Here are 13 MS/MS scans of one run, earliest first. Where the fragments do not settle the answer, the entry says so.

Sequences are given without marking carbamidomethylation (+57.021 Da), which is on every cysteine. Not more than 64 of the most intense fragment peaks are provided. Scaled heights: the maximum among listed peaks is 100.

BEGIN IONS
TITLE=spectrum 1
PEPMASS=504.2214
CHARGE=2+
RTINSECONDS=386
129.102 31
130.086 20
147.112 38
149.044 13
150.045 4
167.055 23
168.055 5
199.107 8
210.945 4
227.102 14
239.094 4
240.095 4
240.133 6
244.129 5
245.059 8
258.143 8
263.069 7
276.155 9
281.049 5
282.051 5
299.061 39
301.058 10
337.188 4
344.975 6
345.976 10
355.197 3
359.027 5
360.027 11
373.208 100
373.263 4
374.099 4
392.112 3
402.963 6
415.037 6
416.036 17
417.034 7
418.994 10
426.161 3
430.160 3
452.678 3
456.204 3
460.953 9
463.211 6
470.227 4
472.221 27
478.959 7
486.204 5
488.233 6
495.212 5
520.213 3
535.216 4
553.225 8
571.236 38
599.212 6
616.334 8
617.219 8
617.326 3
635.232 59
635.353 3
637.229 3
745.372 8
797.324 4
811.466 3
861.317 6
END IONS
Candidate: [Formyl]-SM[Oxidation]EKDPEK
Certainty: fairly high
Also possible: S[Formyl]M[Oxidation]EKDPEK (very low)
The site of the modification is ambiguous.
Chemical formula: C40H66N10O18S
Calculated monoisotopic mass: 1006.4277 Da
Share of listed intensity explained: 59%
Protein match: Chlorophyll a-b binding protein 6, chloroplastic (LHCA1, Q01667)
Position in protein: 157-164
Interpreted peaks for the leading candidate:
mz,ion
129.10,y1-H2O
130.09,y1-NH3
147.11,y1
199.11,internal-PE-CO
227.10,internal-PE
244.13,internal-KD
245.06,b2-H2O
258.14,y2-H2O
263.07,b2
276.16,y2
355.20,y3-H2O
373.21,y3
374.10,b3-H2O
392.11,b3
470.23,y4-H2O
472.22,precursor-CH4SO²⁺
488.23,y4
495.21,precursor-H2O²⁺
571.24,b5-CH4SO
616.33,y5
617.22,b5-H2O
635.23,b5
745.37,y6

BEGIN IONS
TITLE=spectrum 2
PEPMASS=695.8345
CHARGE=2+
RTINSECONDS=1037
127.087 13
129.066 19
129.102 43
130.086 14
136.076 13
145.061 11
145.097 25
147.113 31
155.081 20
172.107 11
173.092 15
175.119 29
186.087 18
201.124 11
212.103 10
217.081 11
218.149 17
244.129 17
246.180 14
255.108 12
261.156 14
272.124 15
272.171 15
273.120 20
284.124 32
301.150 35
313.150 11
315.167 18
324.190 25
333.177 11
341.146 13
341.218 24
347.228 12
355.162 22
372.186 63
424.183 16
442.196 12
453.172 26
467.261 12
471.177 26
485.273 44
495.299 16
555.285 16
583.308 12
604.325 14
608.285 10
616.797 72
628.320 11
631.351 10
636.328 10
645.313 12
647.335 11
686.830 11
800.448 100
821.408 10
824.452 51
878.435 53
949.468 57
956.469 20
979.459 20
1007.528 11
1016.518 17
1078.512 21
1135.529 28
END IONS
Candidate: TGPGEAGGQSW[Oxidation]TVK
Certainty: medium
Interpreted peaks:
mz,ion
129.10,y1-H2O
130.09,y1-NH3
147.11,y1
186.09,internal-AGG
212.10,internal-GPG
246.18,y2
255.11,internal-GQS-H2O
273.12,internal-GQS
284.12,internal-PGE
313.15,b4
341.15,internal-GPGE
347.23,y3
355.16,internal-PGEA
424.18,b5-H2O
442.20,b5
608.29,y12-NH3²⁺
616.80,y12²⁺
636.33,y5
645.31,y13²⁺
686.83,precursor-H2O²⁺
821.41,y7
878.44,y8
949.47,y9
1078.51,y10
1135.53,y11

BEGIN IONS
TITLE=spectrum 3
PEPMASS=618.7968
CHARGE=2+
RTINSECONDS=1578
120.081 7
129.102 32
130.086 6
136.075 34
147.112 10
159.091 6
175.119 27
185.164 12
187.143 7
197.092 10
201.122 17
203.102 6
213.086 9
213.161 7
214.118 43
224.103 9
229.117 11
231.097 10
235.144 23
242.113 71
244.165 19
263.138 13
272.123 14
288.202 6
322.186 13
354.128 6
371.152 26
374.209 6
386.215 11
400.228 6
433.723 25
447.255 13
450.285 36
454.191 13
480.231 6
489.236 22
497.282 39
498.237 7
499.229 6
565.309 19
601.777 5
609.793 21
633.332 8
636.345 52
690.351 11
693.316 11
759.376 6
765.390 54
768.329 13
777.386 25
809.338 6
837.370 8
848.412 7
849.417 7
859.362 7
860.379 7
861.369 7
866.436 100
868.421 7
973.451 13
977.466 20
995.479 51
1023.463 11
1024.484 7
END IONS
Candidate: [Formyl]-NVETEADKFR
Certainty: fairly high
Chemical formula: C52H81N15O20
Calculated monoisotopic mass: 1235.5782 Da
Share of listed intensity explained: 61%
Protein match: ATP synthase subunit b, chloroplastic (atpF, P56759)
Position in protein: 87-96
Interpreted peaks:
mz,ion
120.08,imm F
175.12,y1
201.12,internal-VE-CO
203.10,internal-ET-CO
213.09,internal-ET-H2O
214.12,a2
224.10,b2-H2O
229.12,internal-VE
231.10,internal-ET
242.11,b2
322.19,y2
354.13,b3-NH3
371.15,b3
433.72,y7²⁺
450.29,y3
454.19,b4-H2O
489.24,y8-H2O²⁺
498.24,y8²⁺
565.31,y4
609.79,precursor-H2O²⁺
636.35,y5
765.39,y6
849.42,y7-NH3
866.44,y7
977.47,y8-H2O
995.48,y8

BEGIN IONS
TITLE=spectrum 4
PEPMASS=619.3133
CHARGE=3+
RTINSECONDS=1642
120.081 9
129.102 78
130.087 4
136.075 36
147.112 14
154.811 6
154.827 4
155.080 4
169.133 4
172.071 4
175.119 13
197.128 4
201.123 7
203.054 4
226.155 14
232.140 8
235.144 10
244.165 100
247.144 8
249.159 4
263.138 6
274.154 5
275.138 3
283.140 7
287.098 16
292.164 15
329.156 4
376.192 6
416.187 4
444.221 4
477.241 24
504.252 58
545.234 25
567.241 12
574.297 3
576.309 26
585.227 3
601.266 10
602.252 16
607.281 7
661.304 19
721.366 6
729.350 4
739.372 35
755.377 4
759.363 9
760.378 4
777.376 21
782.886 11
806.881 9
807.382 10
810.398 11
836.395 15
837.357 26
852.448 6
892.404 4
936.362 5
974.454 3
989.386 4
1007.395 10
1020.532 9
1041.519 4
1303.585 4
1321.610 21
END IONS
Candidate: no peptide assigned

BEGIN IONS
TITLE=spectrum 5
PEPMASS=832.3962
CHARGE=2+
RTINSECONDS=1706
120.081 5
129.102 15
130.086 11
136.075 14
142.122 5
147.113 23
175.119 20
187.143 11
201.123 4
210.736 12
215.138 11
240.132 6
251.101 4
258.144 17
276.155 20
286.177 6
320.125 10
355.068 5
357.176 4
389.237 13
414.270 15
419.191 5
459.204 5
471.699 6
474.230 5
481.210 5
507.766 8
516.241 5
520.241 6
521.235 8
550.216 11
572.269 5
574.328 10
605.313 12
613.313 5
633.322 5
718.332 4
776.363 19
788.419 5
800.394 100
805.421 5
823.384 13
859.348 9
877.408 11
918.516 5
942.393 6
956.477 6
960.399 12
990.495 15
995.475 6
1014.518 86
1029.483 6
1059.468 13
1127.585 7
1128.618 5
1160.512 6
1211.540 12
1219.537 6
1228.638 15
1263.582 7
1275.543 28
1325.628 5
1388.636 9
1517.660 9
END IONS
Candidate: RN[Ammonia-loss]DTM[Oxidation]ELTVTDIEK
Certainty: medium
Interpreted peaks:
mz,ion
129.10,y1-H2O
130.09,y1-NH3
147.11,y1
258.14,y2-H2O
276.16,y2
389.24,y3
459.20,internal-TDIE
471.70,b8-H2O²⁺
521.24,b9-H2O²⁺
605.31,y5
788.42,y7-NH3
800.39,precursor-CH4SO²⁺
805.42,y7
823.38,precursor-H2O²⁺
859.35,b7
918.52,y8
942.39,b8-H2O
960.40,b8
995.48,b9-CH4SO
1059.47,b9
1160.51,b10
1211.54,b11-CH4SO
1275.54,b11
1388.64,b12
1517.66,b13

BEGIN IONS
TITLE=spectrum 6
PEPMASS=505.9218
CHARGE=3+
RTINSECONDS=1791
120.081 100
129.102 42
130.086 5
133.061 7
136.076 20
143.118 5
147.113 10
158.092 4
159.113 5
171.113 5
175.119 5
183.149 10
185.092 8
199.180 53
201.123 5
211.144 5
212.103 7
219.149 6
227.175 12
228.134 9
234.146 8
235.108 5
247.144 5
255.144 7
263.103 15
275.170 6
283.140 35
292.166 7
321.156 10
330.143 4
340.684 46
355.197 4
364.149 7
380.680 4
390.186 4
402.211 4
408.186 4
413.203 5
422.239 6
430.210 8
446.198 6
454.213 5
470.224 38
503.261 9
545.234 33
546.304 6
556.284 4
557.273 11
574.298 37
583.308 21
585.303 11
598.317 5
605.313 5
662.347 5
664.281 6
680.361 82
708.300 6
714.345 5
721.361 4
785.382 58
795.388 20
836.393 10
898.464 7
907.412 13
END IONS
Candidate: no reliable match

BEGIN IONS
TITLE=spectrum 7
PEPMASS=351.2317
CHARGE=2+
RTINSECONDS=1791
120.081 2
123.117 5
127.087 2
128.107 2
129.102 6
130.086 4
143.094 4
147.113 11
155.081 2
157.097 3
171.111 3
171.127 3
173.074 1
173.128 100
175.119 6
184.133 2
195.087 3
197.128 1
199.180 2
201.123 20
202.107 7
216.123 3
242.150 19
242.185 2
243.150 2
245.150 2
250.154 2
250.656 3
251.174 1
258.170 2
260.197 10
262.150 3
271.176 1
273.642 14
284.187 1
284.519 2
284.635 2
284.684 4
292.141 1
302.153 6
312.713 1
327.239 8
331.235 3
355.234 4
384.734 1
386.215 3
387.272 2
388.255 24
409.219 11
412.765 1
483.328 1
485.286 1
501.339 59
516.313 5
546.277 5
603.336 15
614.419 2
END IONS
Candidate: SLLGALK
Certainty: very low
Also possible: SLLGAIK (very low); SILGALK (very low); SILGAIK (very low)
Leucine and isoleucine cannot be told apart here.
Interpreted peaks for the leading candidate:
mz,ion
129.10,y1-H2O
130.09,y1-NH3
147.11,y1
171.11,internal-LG
173.13,a2
201.12,b2
242.15,internal-LGA
242.19,y2-H2O
251.17,y5²⁺
260.20,y2
331.24,y3
355.23,internal-LLGA
388.26,y4
501.34,y5
614.42,y6

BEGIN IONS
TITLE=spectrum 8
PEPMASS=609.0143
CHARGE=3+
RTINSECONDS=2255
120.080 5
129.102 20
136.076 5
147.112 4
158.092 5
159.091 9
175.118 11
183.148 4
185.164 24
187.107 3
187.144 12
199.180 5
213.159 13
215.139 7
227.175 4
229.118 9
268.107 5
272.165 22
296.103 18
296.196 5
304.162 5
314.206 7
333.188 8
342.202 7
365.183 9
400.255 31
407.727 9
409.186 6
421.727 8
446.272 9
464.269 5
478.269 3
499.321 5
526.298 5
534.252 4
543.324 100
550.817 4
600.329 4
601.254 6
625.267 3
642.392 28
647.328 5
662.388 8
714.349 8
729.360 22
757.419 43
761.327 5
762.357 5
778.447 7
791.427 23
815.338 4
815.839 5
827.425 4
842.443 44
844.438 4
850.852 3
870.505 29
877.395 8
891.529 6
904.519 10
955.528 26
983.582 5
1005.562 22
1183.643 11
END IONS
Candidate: KPAM[Oxidation]K[Formyl]EIIIDVPLASR
Certainty: fairly high
Chemical formula: C81H141N21O24S
Calculated monoisotopic mass: 1824.0179 Da
Share of listed intensity explained: 57%
Interpreted peaks:
mz,ion
158.09,y1-NH3
175.12,y1
199.18,internal-II-CO
227.18,internal-II
229.12,internal-ID
272.17,y5²⁺
333.19,y3
342.20,internal-IID
365.18,b6²⁺
421.73,b7²⁺
446.27,y4
478.27,b8²⁺
526.30,y5-NH3
543.32,y5
642.39,y6
714.35,internal-PAM[Oxidation]K[Formyl]EI
729.36,b6
757.42,y7
778.45,b7-CH4SO
842.44,b7
870.51,y8
891.53,b8-CH4SO
955.53,b8
983.58,y9
1183.64,b10

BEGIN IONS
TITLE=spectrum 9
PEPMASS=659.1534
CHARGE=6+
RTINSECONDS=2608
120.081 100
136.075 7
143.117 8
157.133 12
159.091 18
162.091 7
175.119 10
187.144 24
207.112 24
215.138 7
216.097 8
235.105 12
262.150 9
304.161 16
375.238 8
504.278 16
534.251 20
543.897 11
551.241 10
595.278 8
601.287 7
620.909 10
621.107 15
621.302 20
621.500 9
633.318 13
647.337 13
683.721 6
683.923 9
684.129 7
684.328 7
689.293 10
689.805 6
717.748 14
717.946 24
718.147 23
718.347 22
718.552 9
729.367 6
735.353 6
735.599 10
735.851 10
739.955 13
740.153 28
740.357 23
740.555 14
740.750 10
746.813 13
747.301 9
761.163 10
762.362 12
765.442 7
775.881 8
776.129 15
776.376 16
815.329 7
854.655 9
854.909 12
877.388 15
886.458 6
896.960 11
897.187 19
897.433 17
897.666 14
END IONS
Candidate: FSQGLAQDPTTRRIWFGIATAHDFESHDDITEER at M+3
Certainty: fairly high
Chemical formula: C173H256N50O57
Calculated monoisotopic mass: 3945.8670 Da
Share of listed intensity explained: 32%
Interpreted peaks:
mz,ion
120.08,imm F
159.09,imm W
175.12,y1
207.11,a2
235.11,b2
304.16,y2
534.25,y4
543.90,y13³⁺
551.24,y9²⁺
647.34,y5
689.29,y11²⁺
746.81,y12²⁺
762.36,y6
877.39,y7

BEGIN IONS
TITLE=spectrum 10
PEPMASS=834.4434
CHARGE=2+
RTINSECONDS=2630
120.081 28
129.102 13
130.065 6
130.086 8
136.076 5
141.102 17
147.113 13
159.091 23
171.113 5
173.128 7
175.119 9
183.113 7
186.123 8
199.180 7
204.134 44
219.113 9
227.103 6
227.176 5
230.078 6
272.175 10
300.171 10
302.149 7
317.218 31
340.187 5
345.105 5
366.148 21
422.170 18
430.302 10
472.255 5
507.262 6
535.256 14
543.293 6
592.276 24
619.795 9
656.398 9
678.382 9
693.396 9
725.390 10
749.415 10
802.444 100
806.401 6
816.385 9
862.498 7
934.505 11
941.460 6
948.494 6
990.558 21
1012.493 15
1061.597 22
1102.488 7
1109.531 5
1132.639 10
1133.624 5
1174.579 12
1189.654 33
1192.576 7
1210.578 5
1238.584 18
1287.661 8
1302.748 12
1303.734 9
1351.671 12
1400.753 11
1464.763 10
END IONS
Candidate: none found

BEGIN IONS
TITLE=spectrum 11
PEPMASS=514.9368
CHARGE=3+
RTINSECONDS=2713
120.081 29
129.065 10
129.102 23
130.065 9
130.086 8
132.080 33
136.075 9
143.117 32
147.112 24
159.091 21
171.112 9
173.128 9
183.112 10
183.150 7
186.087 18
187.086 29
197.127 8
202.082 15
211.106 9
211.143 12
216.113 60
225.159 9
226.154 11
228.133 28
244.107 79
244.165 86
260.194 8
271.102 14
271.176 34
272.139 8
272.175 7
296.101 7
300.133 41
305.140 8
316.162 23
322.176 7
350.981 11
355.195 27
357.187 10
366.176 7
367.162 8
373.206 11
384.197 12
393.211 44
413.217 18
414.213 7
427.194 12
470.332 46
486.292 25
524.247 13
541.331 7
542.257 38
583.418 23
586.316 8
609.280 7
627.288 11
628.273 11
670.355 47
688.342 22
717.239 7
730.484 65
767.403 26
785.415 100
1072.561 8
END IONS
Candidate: GWLNSSLPW[Oxidation]IEPK
Certainty: medium
Also possible: GWLNSSLP[Oxidation]WIEPK (very low)
The site of the modification is ambiguous.
Interpreted peaks for the leading candidate:
mz,ion
129.10,y1-H2O
130.09,y1-NH3
147.11,y1
159.09,imm W
183.15,internal-LP-CO
202.08,internal-NS
211.14,internal-LP
216.11,a2
226.15,y2-H2O
228.13,internal-LN
244.11,b2
244.17,y2
272.14,internal-PW[Oxidation]-CO
300.13,internal-PW[Oxidation]
316.16,internal-W[Oxidation]I
355.20,y3-H2O
357.19,b3
373.21,y3
393.21,y6²⁺
413.22,internal-LPW[Oxidation]
414.21,internal-WLN
486.29,y4
542.26,internal-PW[Oxidation]IE
627.29,b6-H2O
628.27,b6-NH3
670.36,y5-H2O
767.40,y6-H2O
785.42,y6
1072.56,y9

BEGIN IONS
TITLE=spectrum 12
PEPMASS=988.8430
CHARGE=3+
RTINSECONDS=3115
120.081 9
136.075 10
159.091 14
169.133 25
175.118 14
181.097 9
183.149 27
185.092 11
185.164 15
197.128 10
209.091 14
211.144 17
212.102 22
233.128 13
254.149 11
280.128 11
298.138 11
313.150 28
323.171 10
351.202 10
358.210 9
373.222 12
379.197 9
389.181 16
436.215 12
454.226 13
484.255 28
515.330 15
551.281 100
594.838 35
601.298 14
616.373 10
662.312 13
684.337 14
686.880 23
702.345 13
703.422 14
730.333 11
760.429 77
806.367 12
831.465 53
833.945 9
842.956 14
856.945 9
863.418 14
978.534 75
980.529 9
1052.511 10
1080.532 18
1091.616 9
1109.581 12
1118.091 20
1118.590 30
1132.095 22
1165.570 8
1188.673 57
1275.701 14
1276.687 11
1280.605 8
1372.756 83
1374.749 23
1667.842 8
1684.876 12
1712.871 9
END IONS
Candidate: EAPVGFT[Formyl]PPQLDPNTPSPIFAGSTGGLLR
Certainty: low
Interpreted peaks:
mz,ion
120.08,imm F
169.13,internal-PV-CO
175.12,y1
183.15,internal-PI-CO
185.09,internal-PS
197.13,internal-PV
211.14,internal-PI
212.10,internal-PN
254.15,internal-PVG
280.13,b3-H2O
298.14,b3
313.15,internal-PNT
323.17,internal-PPQ
358.21,internal-PIF
379.20,b4-H2O
436.22,b5-H2O
454.23,b5
515.33,y5
551.28,internal-PPQLD
594.84,y12²⁺
601.30,b6
616.37,y6
686.88,y14²⁺
702.35,a7
730.33,b7
760.43,y8
831.47,y9
833.95,y17-H2O²⁺
842.96,y17²⁺
978.53,y10
1052.51,b10
1091.62,y11
1109.58,y22-NH3²⁺
1118.09,y22²⁺
1118.59,y22²⁺+i
1165.57,b11
1188.67,y12
1275.70,y13
1280.61,b12
1372.76,y14
1684.88,y17

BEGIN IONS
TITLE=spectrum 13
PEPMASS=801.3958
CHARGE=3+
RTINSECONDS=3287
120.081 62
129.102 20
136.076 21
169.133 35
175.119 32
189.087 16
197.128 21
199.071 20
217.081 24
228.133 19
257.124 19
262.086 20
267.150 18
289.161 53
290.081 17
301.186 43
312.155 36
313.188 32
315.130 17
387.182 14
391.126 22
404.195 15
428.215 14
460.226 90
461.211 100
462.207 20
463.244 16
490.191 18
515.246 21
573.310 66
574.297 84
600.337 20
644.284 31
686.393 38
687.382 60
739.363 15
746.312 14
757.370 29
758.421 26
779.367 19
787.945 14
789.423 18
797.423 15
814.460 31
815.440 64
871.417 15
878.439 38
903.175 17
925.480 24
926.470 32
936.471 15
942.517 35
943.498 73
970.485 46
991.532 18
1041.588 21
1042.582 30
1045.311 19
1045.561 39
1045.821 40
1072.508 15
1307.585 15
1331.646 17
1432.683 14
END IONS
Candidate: DTLGQEINVTCEVQQLLGN[Deamidated]NR
Certainty: fairly high
Chemical formula: C98H164N30O38S
Calculated monoisotopic mass: 2401.1544 Da
Share of listed intensity explained: 50%
Protein match: ATP synthase subunit beta, chloroplastic (atpB, P19366)
Position in protein: 53-73
Interpreted peaks:
mz,ion
175.12,y1
189.09,a2
199.07,b2-H2O
217.08,b2
228.13,internal-IN
257.12,internal-QQ
262.09,internal-TC
289.16,y2
290.08,internal-CE
312.16,b3-H2O
315.13,internal-GQE
387.18,b4
391.13,internal-TCE
404.20,y3
428.22,internal-LGQE
461.21,y4
515.25,b5
574.30,y5
644.28,b6
687.38,y6
739.36,b7-H2O
757.37,b7
815.44,y7
871.42,b8
926.47,y8-NH3
943.50,y8
970.49,b9
1042.58,y9
1331.65,y11
1432.68,y12

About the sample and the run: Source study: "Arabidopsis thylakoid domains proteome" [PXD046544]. Sample organism: Arabidopsis thaliana. Thylakoids from rosettes solubilised with digitonin, fractions pelleted by differential centrifugation; short SDS-PAGE, in-gel trypsin digestion; C18 nanoLC 60 min gradient, Q Exactive HF data-dependent MS/MS, iRT peptides spiked. Protein cleavage by trypsin. The method of fragmentation was HCD.